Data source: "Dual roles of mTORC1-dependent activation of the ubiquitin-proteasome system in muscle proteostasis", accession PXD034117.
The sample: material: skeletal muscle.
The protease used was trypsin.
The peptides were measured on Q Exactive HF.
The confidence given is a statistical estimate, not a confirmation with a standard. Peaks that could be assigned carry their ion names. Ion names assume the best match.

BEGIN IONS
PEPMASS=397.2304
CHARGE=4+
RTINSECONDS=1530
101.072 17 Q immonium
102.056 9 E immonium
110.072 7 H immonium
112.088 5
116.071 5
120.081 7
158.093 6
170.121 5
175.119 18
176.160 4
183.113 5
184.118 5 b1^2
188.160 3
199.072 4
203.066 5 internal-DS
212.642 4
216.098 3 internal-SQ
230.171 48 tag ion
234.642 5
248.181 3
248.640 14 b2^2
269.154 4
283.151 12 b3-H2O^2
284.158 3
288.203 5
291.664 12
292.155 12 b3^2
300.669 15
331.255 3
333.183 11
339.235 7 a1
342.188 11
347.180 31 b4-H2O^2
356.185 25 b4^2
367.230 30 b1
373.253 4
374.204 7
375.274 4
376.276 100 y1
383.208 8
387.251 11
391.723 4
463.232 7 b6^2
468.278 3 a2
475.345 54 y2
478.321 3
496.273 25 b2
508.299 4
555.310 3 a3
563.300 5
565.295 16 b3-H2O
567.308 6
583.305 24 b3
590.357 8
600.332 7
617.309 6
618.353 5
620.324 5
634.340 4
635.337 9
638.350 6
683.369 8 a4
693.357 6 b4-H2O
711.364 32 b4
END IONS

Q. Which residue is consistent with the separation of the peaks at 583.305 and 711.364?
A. The match is glutamine (Q): gap 128.059, residue mass 128.059.

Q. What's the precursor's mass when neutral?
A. The expression (m/z − 1.00728) × 4 evaluates to 1584.892 Da.

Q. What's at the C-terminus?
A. K = lysine.

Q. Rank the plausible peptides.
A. (tmt)-HESQVDSVVK(tmt)
Confidence: near certain, 99%

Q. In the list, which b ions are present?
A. b1, b2, b3, b4 and b6.

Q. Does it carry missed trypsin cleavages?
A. Count: 0.

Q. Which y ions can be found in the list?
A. y1 and y2.

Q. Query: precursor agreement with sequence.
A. Compared with the calculated m/z (397.2292), the error amounts to +3.0 ppm.